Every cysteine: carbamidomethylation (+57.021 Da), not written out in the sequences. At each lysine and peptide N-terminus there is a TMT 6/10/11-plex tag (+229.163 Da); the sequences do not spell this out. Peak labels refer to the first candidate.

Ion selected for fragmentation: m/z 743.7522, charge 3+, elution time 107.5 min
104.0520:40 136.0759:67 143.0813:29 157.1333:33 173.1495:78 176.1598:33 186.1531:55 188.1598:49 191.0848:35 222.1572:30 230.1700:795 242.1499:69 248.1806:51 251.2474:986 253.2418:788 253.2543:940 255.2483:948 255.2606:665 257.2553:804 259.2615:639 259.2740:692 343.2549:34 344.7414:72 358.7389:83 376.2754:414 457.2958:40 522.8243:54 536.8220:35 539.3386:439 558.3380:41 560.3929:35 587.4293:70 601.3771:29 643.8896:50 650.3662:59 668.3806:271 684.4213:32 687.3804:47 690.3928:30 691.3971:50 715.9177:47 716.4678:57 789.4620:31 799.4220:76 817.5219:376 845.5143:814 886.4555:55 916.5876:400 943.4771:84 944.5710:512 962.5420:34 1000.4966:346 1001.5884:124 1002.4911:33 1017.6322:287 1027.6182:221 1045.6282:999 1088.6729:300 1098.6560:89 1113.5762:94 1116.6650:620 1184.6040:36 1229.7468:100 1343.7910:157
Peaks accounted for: 376.2754 y1+ +K, 539.3386 y2+ +Y, 668.3806 y3+ +E, 799.4220 y4+ +M, 886.4555 y5+ +S, 943.4771 y6+ +G, 1000.4966 y7+ +G, 1113.5762 y8+ +L, 587.4293 b1+ +K, 716.4678 b2+ +E, 358.7389 b2++, 845.5143 b3+ +E, 944.5710 b4+ +V, 1045.6282 b5+ +T, 1116.6650 b6+ +A, 1229.7468 b7+ +L, 643.8896 b8++ +G, 1343.7910 b9+ +G, 715.9177 b10++ +S, 650.3662 y3-H2O+, 1027.6182 b5-H2O+, 1098.6560 b6-H2O+, 817.5219 a3+, 916.5876 a4+, 1017.6322 a5+, 1088.6729 a6+, 242.1499 internal-ALG, 104.0520 imm M, 136.0759 imm Y, 230.1700 intact tag
First choice: KEEVTALGGSMEYK (very high)
Chemical formula: C90[13C]12H168N19[15N]3O30S
Theoretical neutral mass: 2228.2331 Da
Matched intensity: 51%
Backbone bonds with an ion: 13 of 13
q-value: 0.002
Neutral mass: 2228.235 Da
Peptide ends: one end was not made by the enzyme
Order taken from the database: none

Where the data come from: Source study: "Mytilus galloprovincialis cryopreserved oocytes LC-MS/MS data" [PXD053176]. This one is from Mytilus galloprovincialis. Conditions of this sample: material: oocytes; multiplexed conditions: seawater control, DMSO 1.5 M, ethylene glycol 1.5 M, each cryoprotectant with flash freezing or monitored slow freezing; fraction: 5. Digested with trypsin. These spectra were measured on LTQ Orbitrap Elite.